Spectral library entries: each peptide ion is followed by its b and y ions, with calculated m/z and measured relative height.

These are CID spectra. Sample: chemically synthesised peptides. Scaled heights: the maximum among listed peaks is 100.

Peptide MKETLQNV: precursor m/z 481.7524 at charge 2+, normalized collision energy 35
[
232.129, 29 = y2
245.620, 6 = b4++
260.143, 20 = b2
360.188, 27 = y3
366.191, 5 = b6++
389.185, 15 = b3
416.232, 4 = y7++
423.213, 53 = b7++
473.272, 100 = y4
490.233, 14 = b4
574.320, 7 = y5
603.317, 45 = b5
703.362, 32 = y6
731.376, 56 = b6
831.457, 14 = y7
845.419, 17 = b7
]

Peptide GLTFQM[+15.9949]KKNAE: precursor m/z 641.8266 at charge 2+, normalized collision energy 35
[
272.160, 10 = b3
333.140, 7 = y3
419.229, 3 = b4
432.716, 4 = y7++
461.235, 15 = y4
475.760, 18 = b8++
506.250, 13 = y8++
532.781, 37 = b9++
547.287, 10 = b5
556.774, 56 = y9++
568.300, 94 = b10++
589.330, 100 = y5
613.316, 4 = y10++
694.323, 3 = b6
736.366, 12 = y6
822.418, 6 = b7
864.424, 10 = y7
950.513, 16 = b8
1011.493, 6 = y8
1112.541, 1 = y9
1135.593, 1 = b10
]

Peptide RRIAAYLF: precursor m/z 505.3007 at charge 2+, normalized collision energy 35
[
166.086, 17 = y1
249.169, 11 = b4++
279.170, 29 = y2
284.688, 13 = b5++
313.210, 6 = b2
366.219, 94 = b6++
422.761, 100 = b7++
426.294, 3 = b3
427.250, 1 = y7++
442.234, 3 = y3
497.331, 65 = b4
568.368, 6 = b5
697.392, 4 = y6
731.431, 24 = b6
844.515, 7 = b7
853.493, 3 = y7
]

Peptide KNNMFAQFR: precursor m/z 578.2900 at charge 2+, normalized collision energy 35
[
175.119, 2 = y1
243.145, 4 = b2
322.187, 8 = y2
357.188, 2 = b3
450.246, 11 = y3
488.229, 4 = b4
491.234, 1 = b8++
514.243, 3 = y8++
521.283, 30 = y4
635.297, 5 = b5
668.352, 47 = y5
706.334, 3 = b6
799.392, 23 = y6
834.393, 4 = b7
913.435, 42 = y7
981.461, 5 = b8
1027.478, 100 = y8
]

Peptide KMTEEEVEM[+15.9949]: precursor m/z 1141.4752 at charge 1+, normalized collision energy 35
[
490.233, 4 = b4
619.276, 10 = b5
748.318, 21 = b6
781.292, 2 = y6
847.387, 77 = b7
882.340, 3 = y7
976.429, 100 = b8
1013.380, 6 = y8
]

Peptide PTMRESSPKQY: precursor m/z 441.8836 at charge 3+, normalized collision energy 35
[
182.081, 26 = y1
199.108, 9 = b2
243.628, 3 = b4++
268.147, 8 = y4++
308.150, 8 = b5++
310.140, 12 = y2
311.663, 3 = y5++
351.666, 10 = b6++
355.179, 2 = y6++
395.182, 18 = b7++
419.701, 9 = y7++
443.708, 2 = b8++
486.249, 3 = b4
497.751, 5 = y8++
507.755, 90 = b9++
535.287, 26 = y4
563.271, 100 = y9++
571.785, 38 = b10++
613.795, 91 = y10++
622.320, 5 = y5
702.324, 11 = b6
709.352, 2 = y6
789.356, 30 = b7
1014.504, 5 = b9
]

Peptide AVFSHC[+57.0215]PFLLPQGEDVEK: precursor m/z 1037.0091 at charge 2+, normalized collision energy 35
[
375.224, 3 = y3
490.251, 4 = y4
542.272, 5 = b5
676.315, 7 = y6
702.303, 32 = b6
766.377, 2 = y13++
804.373, 2 = y7
834.906, 8 = y14++
878.422, 8 = y15++
899.435, 2 = b16++
901.426, 100 = y8
946.424, 8 = b8
951.956, 15 = y16++
963.956, 3 = b17++
1001.491, 2 = y17++
1014.510, 32 = y9
1059.508, 21 = b9
1127.594, 9 = y10
1172.592, 77 = b10
1274.663, 3 = y11
1371.715, 62 = y12
1397.703, 5 = b12
1531.746, 17 = y13
1583.767, 2 = b14
1668.805, 1 = y14
1698.794, 4 = b15
1797.863, 3 = b16
1926.906, 2 = b17
]

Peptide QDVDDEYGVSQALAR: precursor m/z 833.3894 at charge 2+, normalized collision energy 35
[
246.156, 2 = y2
343.161, 5 = b3
359.240, 7 = y3
372.722, 2 = y7++
430.277, 13 = y4
458.188, 2 = b4
558.336, 12 = y5
573.215, 7 = b5
604.799, 2 = y11++
645.368, 100 = y6
702.258, 11 = b6
711.847, 4 = y13++
744.436, 17 = y7
769.360, 6 = y14++
801.458, 98 = y8
865.321, 11 = b7
922.342, 6 = b8
964.521, 46 = y9
1021.411, 24 = b9
1093.564, 17 = y10
1108.443, 4 = b10
1208.591, 15 = y11
1236.501, 3 = b11
1307.539, 4 = b12
1323.618, 15 = y12
1420.623, 5 = b13
1422.686, 6 = y13
1491.660, 9 = b14
]

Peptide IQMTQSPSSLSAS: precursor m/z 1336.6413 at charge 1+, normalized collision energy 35
[
464.235, 2 = y5
602.297, 2 = b5
648.320, 62 = y7
689.329, 6 = b6
735.352, 35 = y8
786.381, 2 = b7
863.411, 17 = y9
873.413, 7 = b8
960.445, 9 = b9
964.458, 14 = y10
1073.530, 100 = b10
1095.499, 16 = y11
1160.562, 38 = b11
1223.557, 4 = y12
1231.599, 92 = b12
]

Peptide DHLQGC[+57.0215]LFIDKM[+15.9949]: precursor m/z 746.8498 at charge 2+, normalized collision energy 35
[
253.093, 43 = b2
294.148, 21 = y2
366.177, 51 = b3
391.709, 1 = y6++
409.175, 37 = y3
486.224, 3 = b8++
494.236, 26 = b4
522.259, 27 = y4
542.766, 3 = b9++
551.257, 9 = b5
564.265, 3 = y9++
600.279, 3 = b10++
620.807, 9 = y10++
664.327, 10 = b11++
669.328, 36 = y5
689.336, 69 = y11++
711.288, 21 = b6
782.412, 13 = y6
824.372, 40 = b7
942.442, 13 = y7
971.440, 71 = b8
999.464, 84 = y8
1084.524, 100 = b9
1127.522, 44 = y9
1199.551, 60 = b10
1240.606, 56 = y10
1327.646, 19 = b11
]

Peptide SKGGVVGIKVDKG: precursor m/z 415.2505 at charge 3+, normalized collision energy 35
[
204.134, 3 = y2
216.134, 10 = b2
264.661, 2 = b6++
273.666, 2 = y5++
319.161, 2 = y3
330.177, 2 = b4
349.713, 1 = b8++
358.719, 4 = y7++
408.253, 4 = y8++
429.246, 4 = b5
457.787, 2 = y9++
486.298, 6 = y10++
514.809, 100 = y11++
520.809, 8 = b11++
528.314, 3 = b6
546.325, 7 = y5
578.856, 2 = y12++
585.336, 6 = b7
659.409, 2 = y6
698.420, 4 = b8
716.430, 11 = y7
815.499, 3 = y8
826.515, 2 = b9
]

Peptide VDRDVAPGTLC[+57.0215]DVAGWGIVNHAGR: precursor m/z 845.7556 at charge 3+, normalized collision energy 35
[
277.643, 1 = y5++
303.178, 6 = y3
327.178, 3 = y6++
371.204, 3 = b3
383.720, 3 = y7++
412.230, 8 = y8++
440.236, 13 = y4
456.233, 1 = b9++
486.231, 9 = b4
505.270, 12 = y9++
512.775, 2 = b10++
533.781, 25 = y10++
554.279, 36 = y5
569.299, 9 = y11++
585.299, 13 = b5
592.790, 4 = b11++
618.833, 22 = y12++
650.304, 13 = b12++
653.348, 54 = y6
656.336, 86 = b6
676.347, 3 = y13++
699.838, 19 = b13++
735.356, 14 = b14++
753.389, 7 = b7
756.362, 5 = y14++
763.867, 12 = b15++
766.432, 22 = y7
810.410, 7 = b8
812.904, 8 = y15++
823.453, 100 = y8
856.907, 4 = b16++
885.417, 17 = b17++
891.939, 2 = y17++
911.458, 11 = b9
940.465, 43 = y18++
941.959, 19 = b18++
975.984, 8 = y19++
991.494, 8 = b19++
1009.533, 23 = y9
1024.542, 18 = b10
1025.518, 16 = y20++
1048.515, 6 = b20++
1066.554, 70 = y10
1083.031, 5 = y21++
1117.045, 9 = b21++
1137.591, 51 = y11
1152.563, 19 = b22++
1161.082, 3 = y22++
1181.074, 4 = b23++
1184.573, 5 = b11
1236.660, 6 = y12
1299.600, 19 = b12
1351.687, 6 = y13
1398.668, 9 = b13
1469.705, 12 = b14
1511.717, 3 = y14
1526.727, 13 = b15
1712.806, 2 = b16
1769.828, 1 = b17
1882.912, 1 = b18
]

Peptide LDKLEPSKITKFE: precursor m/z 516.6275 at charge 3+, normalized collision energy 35
[
148.060, 1 = y1
212.116, 2 = y3++
229.118, 12 = b2
295.129, 16 = y2
300.174, 4 = b5++
319.181, 7 = y5++
348.700, 3 = b6++
357.213, 13 = b3
383.229, 16 = y6++
392.216, 2 = b7++
423.224, 13 = y3
426.745, 11 = y7++
456.263, 9 = b8++
470.297, 15 = b4
475.271, 100 = y8++
524.271, 22 = y4
539.793, 8 = y9++
563.329, 7 = b10++
596.335, 63 = y10++
599.340, 49 = b5
627.377, 26 = b11++
637.356, 49 = y5
660.382, 62 = y11++
696.393, 6 = b6
700.911, 15 = b12++
717.896, 69 = y12++
765.451, 12 = y6
783.425, 11 = b7
852.483, 4 = y7
911.520, 7 = b8
949.535, 13 = y8
1078.578, 2 = y9
1125.651, 1 = b10
1191.662, 2 = y10
]